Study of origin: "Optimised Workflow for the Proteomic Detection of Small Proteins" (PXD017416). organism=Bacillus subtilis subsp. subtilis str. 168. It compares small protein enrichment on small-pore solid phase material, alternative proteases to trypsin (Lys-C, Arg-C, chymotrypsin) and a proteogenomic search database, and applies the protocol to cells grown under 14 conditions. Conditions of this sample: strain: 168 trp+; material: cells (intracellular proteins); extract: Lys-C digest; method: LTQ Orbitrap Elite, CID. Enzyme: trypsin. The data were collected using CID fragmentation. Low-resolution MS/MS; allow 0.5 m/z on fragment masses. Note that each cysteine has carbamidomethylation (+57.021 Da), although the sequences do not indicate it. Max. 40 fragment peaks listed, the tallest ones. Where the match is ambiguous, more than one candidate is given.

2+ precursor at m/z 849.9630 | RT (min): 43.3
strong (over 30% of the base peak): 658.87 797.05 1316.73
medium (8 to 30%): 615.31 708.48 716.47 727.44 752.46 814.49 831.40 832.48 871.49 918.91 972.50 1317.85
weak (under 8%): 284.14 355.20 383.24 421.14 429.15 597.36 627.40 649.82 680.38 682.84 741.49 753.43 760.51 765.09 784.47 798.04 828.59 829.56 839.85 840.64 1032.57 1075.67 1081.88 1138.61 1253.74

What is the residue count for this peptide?
Length: 17 residues.

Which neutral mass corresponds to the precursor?
Neutral mass = 2 × (m/z − 1.00728) = 1697.911 Da.

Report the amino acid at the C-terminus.
Leucine or isoleucine [L/I].

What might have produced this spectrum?
VAIVPGSGFGSPENVRL - very strong

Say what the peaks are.
284.14 is b3, 355.20 is a4, 383.24 is b4, 649.82 is y13-H2O 2+, 658.87 is y13 2+, 708.48 is y14 2+, 727.44 is y6, 765.09 is y15 2+, 784.47 is b16 2+, 814.49 is y7, 828.59 is b9, 829.56 is b9 13C, 871.49 is y8, 972.50 is b11, 1075.67 is y10, 1316.73 is y13, 1317.85 is y13 13C

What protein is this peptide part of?
Aspartate aminotransferase (aspB, P53001), residues 353 to 369.

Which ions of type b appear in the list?
b3, b4, b9, b11 and b16.

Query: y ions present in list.
y6, y7, y8, y10, y13, y14 and y15.